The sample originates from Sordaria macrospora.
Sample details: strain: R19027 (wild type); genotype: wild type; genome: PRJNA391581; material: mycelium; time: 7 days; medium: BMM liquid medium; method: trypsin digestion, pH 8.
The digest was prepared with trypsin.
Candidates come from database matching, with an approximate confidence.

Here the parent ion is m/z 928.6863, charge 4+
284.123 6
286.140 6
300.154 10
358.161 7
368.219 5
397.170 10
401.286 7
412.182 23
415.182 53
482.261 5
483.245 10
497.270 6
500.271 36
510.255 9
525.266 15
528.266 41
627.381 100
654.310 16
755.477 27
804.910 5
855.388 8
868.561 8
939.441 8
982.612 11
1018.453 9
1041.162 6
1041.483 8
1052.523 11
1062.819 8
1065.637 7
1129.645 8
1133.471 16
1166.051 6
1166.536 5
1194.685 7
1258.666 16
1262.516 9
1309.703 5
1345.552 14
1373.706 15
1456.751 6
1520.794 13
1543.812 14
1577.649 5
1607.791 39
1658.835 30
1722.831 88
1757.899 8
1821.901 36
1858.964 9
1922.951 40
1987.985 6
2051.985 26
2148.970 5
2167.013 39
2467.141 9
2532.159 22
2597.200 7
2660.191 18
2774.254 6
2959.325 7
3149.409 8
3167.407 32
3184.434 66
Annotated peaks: 284.123 [int. PEG], 300.154 [b3], 358.161 [int. LED], 397.170 [b4-H2O], 401.286 [y3], 412.182 [int. PEGQ], 415.182 [b4], 500.271 [a5], 510.255 [b5-H2O], 525.266 [int. PEGQI], 528.266 [b5], 627.381 [y5], 654.310 [int. PEGQIE], 755.477 [y6], 868.561 [y7], 939.441 [b9], 982.612 [y8], 1052.523 [b10], 1065.637 [y9-CH4SO], 1129.645 [y9], 1194.685 [y10-CH4SO], 1258.666 [y10], 1309.703 [y11-CH4SO], 1373.706 [y11], 1543.812 [y13-CH4SO], 1607.791 [y13], 1658.835 [y14-CH4SO], 1722.831 [y14], 1757.899 [y15-CH4SO], 1821.901 [y15], 1922.951 [y16], 1987.985 [y17-CH4SO], 2051.985 [y17], 2167.013 [y18], 2467.141 [y21-CH4SO], 2660.191 [y22], 3167.407 [y27-NH3], 3184.434 [y27]
Best match: GLEDIPEGQIESNYDETVDSFDEM[Oxidation]NLKPELLR
Match confidence: high
Lower-ranked matches: none
PTMs: oxidation on M24 | Molecular formula: C159H247N39O61S | Mass error: +0.4 ppm | Explained intensity: 81% | Cleavages seen: 19 of 31 | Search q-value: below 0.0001 | Order not shown by the fragments: G1-E3, P6-Q9, E11-Y14, S20-F21, P28-E29, L30-R32